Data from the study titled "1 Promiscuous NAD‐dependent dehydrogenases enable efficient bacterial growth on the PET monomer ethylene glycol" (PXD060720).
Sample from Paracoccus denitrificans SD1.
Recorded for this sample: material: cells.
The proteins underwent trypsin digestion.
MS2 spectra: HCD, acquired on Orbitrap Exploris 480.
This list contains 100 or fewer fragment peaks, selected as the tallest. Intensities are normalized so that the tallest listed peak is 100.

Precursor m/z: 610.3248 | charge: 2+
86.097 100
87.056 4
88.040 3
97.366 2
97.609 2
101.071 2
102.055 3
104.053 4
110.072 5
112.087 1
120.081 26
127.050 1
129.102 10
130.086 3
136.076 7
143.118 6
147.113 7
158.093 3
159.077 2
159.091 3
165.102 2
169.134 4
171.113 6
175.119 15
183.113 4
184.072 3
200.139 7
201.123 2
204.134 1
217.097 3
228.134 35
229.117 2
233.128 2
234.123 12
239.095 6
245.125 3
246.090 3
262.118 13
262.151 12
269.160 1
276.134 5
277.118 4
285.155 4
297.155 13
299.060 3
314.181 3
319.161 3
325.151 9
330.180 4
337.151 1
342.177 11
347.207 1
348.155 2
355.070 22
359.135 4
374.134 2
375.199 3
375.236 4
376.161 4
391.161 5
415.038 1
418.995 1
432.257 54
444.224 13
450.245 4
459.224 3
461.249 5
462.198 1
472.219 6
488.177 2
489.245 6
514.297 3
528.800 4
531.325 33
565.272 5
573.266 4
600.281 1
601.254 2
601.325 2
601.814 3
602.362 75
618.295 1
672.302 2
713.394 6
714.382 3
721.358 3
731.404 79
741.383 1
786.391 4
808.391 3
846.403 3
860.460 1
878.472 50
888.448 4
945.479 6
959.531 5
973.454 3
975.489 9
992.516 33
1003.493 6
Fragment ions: 175.119: y1; 262.151: y2; 375.236: y3; 432.257: y4; 531.325: y5; 602.362: y6; 731.404: y7; 878.472: y8; 992.516: y9; 228.134: b3; 342.177: b4; 489.245: b5; 158.093: y1-NH3; 245.125: y2-NH3; 514.297: y5-NH3; 713.394: y7-H2O; 714.382: y7-NH3; 860.460: y8-H2O; 975.489: y9-NH3; 325.151: b4-NH3; 472.219: b5-NH3; 600.281: b6-H2O; 672.302: b7-NH3; 87.056: a2; 200.139: a3; 314.181: a4; 461.249: a5; 601.325: parent-H2O++; 601.814: parent-NH3++; 143.118: int(GL-CO); 171.113: int(GL); 183.113: int(LS-H2O); 201.123: int(LS); 234.123: int(NF-CO); 262.118: int(NF); 277.118: int(FE); 285.155: int(GLN); 348.155: int(FEA); 391.161: int(NFE); 462.198: int(NFEA); 86.097: immonium L/I; 102.055: immonium E; 112.087: immonium R-NH3; 120.081: immonium F
Top hit: GGLNFEAVGLSR - 99%
Molecular formula: C53H86N16O17 | Precursor error: -0.5 ppm | Matched intensity: 74% | Bond coverage: 9 of 11 | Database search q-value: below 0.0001 | From protein: Glutamate synthase [NADPH] large chain (Pden_0488, A1AZA6) | Species: Paracoccus denitrificans